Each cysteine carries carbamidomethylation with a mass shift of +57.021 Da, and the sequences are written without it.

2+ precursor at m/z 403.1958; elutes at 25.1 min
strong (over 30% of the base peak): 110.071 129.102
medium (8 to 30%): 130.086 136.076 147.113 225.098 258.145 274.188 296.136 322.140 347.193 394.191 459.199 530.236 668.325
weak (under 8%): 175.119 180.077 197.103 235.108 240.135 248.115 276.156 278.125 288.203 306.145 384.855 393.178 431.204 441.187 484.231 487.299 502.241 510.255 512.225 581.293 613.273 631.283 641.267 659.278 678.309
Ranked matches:
- HSAYAEK (firm)
Modified residues: none
Elemental formula: C35H52N10O12
Mass error: +0.5 ppm
Explained intensity: 90%
Bonds covered: 6 of 6
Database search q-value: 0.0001
Organism: Dehalobacter restrictus
Observed mass: 804.377 Da
What each peak is:
ion	m/z
y(1)	147.113
y(2)	276.156
y(3)	347.193
y(4)	510.255
y(5)	581.293
y(6)	668.325
b(2)	225.098
b(3)	296.136
b(4)	459.199
b(5)	530.236
b(6)	659.278
y(1)-H2O	129.102
y(1)-NH3	130.086
y(2)-H2O	258.145
b(3)-H2O	278.125
b(4)-H2O	441.187
b(5)-H2O	512.225
b(6)-H2O	641.267
a(2)	197.103
a(4)	431.204
a(5)	502.241
a(6)	631.283
precursor-H2O++	394.191
int AY	235.108
int AYA	306.145
int SAY	322.140
int SAYA	393.178
imm. H	110.071
imm. Y	136.076

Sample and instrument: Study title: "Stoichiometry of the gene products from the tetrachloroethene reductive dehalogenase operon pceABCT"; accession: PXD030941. Species sampled: Dehalobacter restrictus. Proteins were subjected to digestion with trypsin. Fragmentation: HCD; instrument: Orbitrap Exploris 480.